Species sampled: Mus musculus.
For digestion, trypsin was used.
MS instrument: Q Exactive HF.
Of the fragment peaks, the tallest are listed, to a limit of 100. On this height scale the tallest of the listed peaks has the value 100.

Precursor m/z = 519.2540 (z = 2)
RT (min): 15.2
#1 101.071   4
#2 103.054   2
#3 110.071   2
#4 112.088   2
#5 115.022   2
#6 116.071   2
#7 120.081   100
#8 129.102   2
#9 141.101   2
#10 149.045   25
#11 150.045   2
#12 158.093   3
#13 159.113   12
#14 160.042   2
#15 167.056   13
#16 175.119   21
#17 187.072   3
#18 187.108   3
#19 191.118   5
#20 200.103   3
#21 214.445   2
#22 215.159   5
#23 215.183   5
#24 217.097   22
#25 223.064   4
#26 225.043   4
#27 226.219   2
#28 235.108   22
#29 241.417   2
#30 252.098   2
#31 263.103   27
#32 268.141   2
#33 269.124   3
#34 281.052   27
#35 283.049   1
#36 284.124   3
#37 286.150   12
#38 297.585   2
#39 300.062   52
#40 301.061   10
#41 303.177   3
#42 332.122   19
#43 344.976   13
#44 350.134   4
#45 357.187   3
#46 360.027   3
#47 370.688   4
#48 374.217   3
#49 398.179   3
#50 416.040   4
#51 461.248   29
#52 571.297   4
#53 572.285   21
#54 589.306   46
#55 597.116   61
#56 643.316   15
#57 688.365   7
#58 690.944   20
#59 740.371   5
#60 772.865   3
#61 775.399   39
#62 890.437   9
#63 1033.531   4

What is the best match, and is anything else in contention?
  FDSVQSAQR - very strong

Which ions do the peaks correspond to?
101.071	imm Q
112.088	imm R-NH3
120.081	imm F
158.093	y_1-NH3
159.113	internal SV-CO
175.119	y_1
187.108	internal SV
200.103	internal AQ
235.108	a_2
263.103	b_2
286.150	y_2-NH3
303.177	y_2
332.122	b_3-H2O
350.134	b_3
357.187	y_3-NH3
374.217	y_3
461.248	y_4
571.297	y_5-H2O
572.285	y_5-NH3
589.306	y_5
688.365	y_6
775.399	y_7
890.437	y_8

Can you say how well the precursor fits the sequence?
theoretical_mz=519.2542; error=-0.3 ppm.

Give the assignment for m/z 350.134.
The peak at m/z 350.134 is assigned to b_3, which represents the first 3 residues (FDS), charge 1+.

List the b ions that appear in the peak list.
b2 and b3.